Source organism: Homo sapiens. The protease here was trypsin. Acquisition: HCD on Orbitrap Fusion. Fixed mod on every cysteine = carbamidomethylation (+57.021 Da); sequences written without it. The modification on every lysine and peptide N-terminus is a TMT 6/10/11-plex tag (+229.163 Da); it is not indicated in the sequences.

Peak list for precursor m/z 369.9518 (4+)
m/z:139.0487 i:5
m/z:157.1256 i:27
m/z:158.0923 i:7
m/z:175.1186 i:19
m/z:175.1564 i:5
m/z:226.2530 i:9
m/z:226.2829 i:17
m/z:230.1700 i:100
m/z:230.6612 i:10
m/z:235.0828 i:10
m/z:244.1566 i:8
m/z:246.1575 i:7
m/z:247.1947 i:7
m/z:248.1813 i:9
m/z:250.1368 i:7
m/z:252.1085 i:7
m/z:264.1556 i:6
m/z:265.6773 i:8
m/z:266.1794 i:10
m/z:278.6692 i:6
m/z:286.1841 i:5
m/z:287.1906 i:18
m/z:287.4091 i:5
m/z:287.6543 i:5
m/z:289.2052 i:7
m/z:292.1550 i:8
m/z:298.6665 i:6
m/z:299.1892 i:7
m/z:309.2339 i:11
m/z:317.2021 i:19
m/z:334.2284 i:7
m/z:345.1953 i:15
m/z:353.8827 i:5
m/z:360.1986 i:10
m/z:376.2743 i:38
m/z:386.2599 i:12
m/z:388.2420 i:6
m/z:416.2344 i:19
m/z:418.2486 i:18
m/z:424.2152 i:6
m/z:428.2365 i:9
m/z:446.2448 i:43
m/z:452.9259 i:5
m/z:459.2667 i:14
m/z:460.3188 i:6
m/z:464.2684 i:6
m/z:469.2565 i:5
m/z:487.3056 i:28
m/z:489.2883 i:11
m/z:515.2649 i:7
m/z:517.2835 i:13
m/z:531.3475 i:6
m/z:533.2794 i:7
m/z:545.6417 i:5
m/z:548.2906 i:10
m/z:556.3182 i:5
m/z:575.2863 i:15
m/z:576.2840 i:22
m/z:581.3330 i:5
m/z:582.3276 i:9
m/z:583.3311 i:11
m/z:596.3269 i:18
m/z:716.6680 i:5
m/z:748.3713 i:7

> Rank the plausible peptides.
GETLNHHVNAR - confident, 99%

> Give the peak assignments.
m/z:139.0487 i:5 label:?
m/z:157.1256 i:27 label:?
m/z:158.0923 i:7 label:y1-NH3
m/z:175.1186 i:19 label:y1
m/z:175.1564 i:5 label:?
m/z:226.2530 i:9 label:?
m/z:226.2829 i:17 label:?
m/z:230.1700 i:100 label:tag ion
m/z:230.6612 i:10 label:?
m/z:235.0828 i:10 label:?
m/z:244.1566 i:8 label:?
m/z:246.1575 i:7 label:y2
m/z:247.1947 i:7 label:?
m/z:248.1813 i:9 label:?
m/z:250.1368 i:7 label:?
m/z:252.1085 i:7 label:?
m/z:264.1556 i:6 label:?
m/z:265.6773 i:8 label:?
m/z:266.1794 i:10 label:?
m/z:278.6692 i:6 label:?
m/z:286.1841 i:5 label:?
m/z:287.1906 i:18 label:b1
m/z:287.4091 i:5 label:?
m/z:287.6543 i:5 label:?
m/z:289.2052 i:7 label:?
m/z:292.1550 i:8 label:?
m/z:298.6665 i:6 label:y5++
m/z:299.1892 i:7 label:?
m/z:309.2339 i:11 label:?
m/z:317.2021 i:19 label:?
m/z:334.2284 i:7 label:?
m/z:345.1953 i:15 label:?
m/z:353.8827 i:5 label:?
m/z:360.1986 i:10 label:y3
m/z:376.2743 i:38 label:?
m/z:386.2599 i:12 label:?
m/z:388.2420 i:6 label:a2
m/z:416.2344 i:19 label:b2
m/z:418.2486 i:18 label:?
m/z:424.2152 i:6 label:y7++
m/z:428.2365 i:9 label:?
m/z:446.2448 i:43 label:?
m/z:452.9259 i:5 label:?
m/z:459.2667 i:14 label:y4
m/z:460.3188 i:6 label:?
m/z:464.2684 i:6 label:?
m/z:469.2565 i:5 label:?
m/z:487.3056 i:28 label:?
m/z:489.2883 i:11 label:a3
m/z:515.2649 i:7 label:?
m/z:517.2835 i:13 label:b3
m/z:531.3475 i:6 label:?
m/z:533.2794 i:7 label:?
m/z:545.6417 i:5 label:?
m/z:548.2906 i:10 label:?
m/z:556.3182 i:5 label:?
m/z:575.2863 i:15 label:?
m/z:576.2840 i:22 label:?
m/z:581.3330 i:5 label:?
m/z:582.3276 i:9 label:?
m/z:583.3311 i:11 label:?
m/z:596.3269 i:18 label:y5
m/z:716.6680 i:5 label:?
m/z:748.3713 i:7 label:?

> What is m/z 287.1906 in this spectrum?
m/z 287.1906: b1, the first residue (G), charge 1+.